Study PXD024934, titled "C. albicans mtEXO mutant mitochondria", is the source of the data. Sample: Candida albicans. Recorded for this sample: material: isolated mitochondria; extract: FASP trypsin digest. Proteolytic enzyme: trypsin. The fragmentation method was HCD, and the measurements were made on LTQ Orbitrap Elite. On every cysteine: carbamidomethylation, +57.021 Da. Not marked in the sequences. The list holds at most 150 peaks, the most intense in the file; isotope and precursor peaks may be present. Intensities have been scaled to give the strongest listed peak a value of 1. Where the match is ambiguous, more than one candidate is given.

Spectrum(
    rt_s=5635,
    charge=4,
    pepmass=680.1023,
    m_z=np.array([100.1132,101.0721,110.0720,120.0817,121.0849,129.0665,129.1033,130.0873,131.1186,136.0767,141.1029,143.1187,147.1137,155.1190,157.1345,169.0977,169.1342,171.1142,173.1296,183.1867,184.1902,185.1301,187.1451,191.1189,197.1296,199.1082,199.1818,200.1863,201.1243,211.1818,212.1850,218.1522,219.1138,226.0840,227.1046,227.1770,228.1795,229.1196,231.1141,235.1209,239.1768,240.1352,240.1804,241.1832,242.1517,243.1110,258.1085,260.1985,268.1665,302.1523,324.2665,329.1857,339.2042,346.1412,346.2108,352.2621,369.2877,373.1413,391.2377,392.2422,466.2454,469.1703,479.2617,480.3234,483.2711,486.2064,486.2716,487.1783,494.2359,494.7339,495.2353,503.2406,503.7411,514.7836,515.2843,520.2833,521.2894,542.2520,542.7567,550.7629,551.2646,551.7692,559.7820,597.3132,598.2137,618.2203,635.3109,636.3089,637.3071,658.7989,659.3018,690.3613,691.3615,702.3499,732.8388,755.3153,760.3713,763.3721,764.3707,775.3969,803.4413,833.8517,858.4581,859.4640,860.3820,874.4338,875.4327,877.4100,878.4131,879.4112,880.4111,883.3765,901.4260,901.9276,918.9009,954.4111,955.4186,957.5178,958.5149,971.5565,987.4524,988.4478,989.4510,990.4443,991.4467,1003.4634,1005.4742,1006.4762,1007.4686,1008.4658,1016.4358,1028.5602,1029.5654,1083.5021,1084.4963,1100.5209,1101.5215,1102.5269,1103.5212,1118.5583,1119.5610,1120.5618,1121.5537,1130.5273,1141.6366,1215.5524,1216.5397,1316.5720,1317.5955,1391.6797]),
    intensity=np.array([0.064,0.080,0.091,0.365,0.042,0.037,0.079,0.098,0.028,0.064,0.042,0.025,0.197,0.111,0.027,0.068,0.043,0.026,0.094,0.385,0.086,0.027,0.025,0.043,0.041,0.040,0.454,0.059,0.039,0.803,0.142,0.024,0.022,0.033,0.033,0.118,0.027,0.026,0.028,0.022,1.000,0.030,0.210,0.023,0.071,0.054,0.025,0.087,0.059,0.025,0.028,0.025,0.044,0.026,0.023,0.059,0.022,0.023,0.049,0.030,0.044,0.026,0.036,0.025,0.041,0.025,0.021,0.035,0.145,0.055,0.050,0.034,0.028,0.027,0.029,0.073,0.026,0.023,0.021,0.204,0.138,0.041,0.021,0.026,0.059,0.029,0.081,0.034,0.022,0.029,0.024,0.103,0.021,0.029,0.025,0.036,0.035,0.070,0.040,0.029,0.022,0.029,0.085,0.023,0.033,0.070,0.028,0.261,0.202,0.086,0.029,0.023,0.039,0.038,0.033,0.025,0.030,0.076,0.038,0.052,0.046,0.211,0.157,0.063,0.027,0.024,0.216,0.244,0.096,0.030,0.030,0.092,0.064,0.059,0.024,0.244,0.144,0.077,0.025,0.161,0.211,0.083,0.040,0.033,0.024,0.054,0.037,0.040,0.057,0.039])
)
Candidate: LLGAEVHPVPAVAFTDPENYNHQAK
Chance of being right: 90%
Close rivals: none in contention
Modified residues: none
Chemical formula: C123H185N33O37
Calculated monoisotopic mass: 2716.3609 Da
Intensity explained: 30%
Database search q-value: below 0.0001
Protein match: Cysteine synthase 1 (CAALFM_C704210CA, A0A1D8PRJ1)
Precursor neutral mass: 2716.380 Da
Residues whose order the peaks leave open: G3-V9, P10-F14
Assignments: 147.1137 [y1 +K], 218.1522 [y2 +A], 346.2108 [y3 +Q], 483.2711 [y4 +H], 597.3132 [y5 +N], 760.3713 [y6 +Y], 874.4338 [y7 +N], 1003.4634 [y8 +E], 1100.5209 [y9 +P], 550.7629 [y9(2+)], 1215.5524 [y10 +D], 658.7989 [y11(2+) +T], 901.4260 [y16(2+)], 227.1770 [b2 +LL], 129.1033 [y1-H2O], 130.0873 [y1-NH3], 201.1243 [y2-NH3], 329.1857 [y3-NH3], 466.2454 [y4-NH3], 1083.5021 [y9-NH3], 542.2520 [y9-NH3(2+)], 199.1818 [a2], 242.1517 [int LGA], 258.1085 [int GAE], 268.1665 [int VPA], 339.2042 [int PAVA], 486.2716 [int PAVAF], 755.3153 [int PENYNH], 101.0721 [imm Q], 110.0720 [imm H], 120.0817 [imm F], 136.0767 [imm Y], 121.0849 [imm F+i], 200.1863 [a2+i], 228.1795 [b2+i], 542.7567 [y9-NH3(2+)+i], 551.2646 [y9(2+)+i], 551.7692 [y9(2+)+2i], 659.3018 [y11(2+)+i], 875.4327 [y7+i], 901.9276 [y16(2+)+i], 1084.4963 [y9-NH3+i], 1101.5215 [y9+i], 1102.5269 [y9+2i], 1103.5212 [y9+3i]